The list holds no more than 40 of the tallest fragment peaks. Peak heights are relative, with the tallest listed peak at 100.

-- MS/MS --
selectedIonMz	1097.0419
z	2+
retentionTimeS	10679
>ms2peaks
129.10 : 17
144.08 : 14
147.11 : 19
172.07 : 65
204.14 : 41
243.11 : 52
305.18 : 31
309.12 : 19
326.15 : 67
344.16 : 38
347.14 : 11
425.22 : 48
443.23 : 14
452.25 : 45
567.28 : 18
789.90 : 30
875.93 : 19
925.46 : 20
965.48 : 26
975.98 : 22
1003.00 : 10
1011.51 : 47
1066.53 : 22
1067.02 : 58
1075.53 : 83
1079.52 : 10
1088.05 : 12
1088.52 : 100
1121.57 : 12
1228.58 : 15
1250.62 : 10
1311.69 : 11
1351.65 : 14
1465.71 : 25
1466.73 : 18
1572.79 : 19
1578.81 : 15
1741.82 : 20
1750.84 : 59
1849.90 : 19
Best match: [Carbamyl]-QATVGDINTERPGMLDFTGK
Probability: 99%
Chemical formula: C92H149N27O33S; Calculated monoisotopic mass: 2192.0532 Da; Mass error: +7.3 ppm; Organism: Homo sapiens; Neutral mass: 2192.069 Da
Peak identities:
* 147.11 = y1
* 204.14 = y2
* 305.18 = y3
* 452.25 = y4
* 567.28 = y5
* 965.48 = y9
* 1121.57 = y10
* 1250.62 = y11
* 1465.71 = y13
* 1578.81 = y14
* 789.90 = y14^2
* 1750.84 = y16
* 875.93 = y16^2
* 1849.90 = y17
* 925.46 = y17^2
* 975.98 = y18^2
* 1011.51 = y19^2
* 172.07 = b1
* 243.11 = b2
* 344.16 = b3
* 443.23 = b4
* 1741.82 = b16
* 129.10 = y1-H2O
* 1003.00 = y19-NH3^2
* 326.15 = b3-H2O
* 425.22 = b4-H2O
* 144.08 = a1
* 1088.52 = precursor-NH3^2

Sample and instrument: Species: Homo sapiens. Conditions of this sample: material: cell line; strain: IGROV1. The proteins underwent trypsin digestion. Note that fragmentation was by HCD.